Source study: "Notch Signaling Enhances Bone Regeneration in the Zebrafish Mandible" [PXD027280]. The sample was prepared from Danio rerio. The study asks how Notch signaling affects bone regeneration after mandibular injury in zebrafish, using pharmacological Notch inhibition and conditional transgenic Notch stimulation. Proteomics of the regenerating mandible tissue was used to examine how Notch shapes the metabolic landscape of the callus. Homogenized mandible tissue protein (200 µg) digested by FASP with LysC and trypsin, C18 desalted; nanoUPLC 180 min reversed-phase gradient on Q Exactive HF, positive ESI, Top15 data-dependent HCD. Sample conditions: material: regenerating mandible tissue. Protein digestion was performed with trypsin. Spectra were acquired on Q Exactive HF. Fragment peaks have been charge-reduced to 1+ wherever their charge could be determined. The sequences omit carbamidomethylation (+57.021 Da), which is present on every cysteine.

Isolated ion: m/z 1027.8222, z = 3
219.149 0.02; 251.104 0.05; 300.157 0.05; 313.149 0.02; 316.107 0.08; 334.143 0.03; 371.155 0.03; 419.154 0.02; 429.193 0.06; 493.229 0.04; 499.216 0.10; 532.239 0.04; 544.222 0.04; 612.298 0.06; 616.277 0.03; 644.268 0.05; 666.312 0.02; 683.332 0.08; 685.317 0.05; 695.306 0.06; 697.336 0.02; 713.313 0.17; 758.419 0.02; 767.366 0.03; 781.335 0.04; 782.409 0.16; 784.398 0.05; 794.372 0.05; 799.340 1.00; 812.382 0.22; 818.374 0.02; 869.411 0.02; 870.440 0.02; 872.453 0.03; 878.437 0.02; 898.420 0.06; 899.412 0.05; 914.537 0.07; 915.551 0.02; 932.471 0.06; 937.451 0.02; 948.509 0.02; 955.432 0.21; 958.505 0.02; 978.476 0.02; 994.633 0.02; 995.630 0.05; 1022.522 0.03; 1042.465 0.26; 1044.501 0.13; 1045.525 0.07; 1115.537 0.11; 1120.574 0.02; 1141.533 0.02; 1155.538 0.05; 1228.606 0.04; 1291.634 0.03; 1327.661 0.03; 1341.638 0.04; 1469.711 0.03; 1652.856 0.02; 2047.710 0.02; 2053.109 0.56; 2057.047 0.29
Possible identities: {"SYIEGYVPSQADIAVFDALSGVPSADLCH": 0.90}
Formula: C137H205N33O46S; Matched intensity: 54%; Bond coverage: 13 of 28; Neutral mass: 3080.445 Da; Specificity: one end was not made by the enzyme; Residues whose order the peaks leave open: S1-Y2, I3-E4, G5-Y6, P8-A14, V15-A18, P23-A25, C28-H29
Peak labels: 316.107: y2, 429.193: y3, 544.222: y4, 799.340: y7, 898.420: y8, 955.432: y9, 1042.465: y10, 1155.538: y11, 794.372: y15²⁺, 251.104: b2, 493.229: b4, 713.313: b6, 812.382: b7, 781.335: y7-H2O, 532.239: b5-H2O, 695.306: b6-H2O, 685.317: a6, 300.157: int(IEG), 313.149: int(PSQ), 371.155: int(PSAD), 499.216: int(PSQAD), 612.298: int(PSQADI), 644.268: int(PSADLC)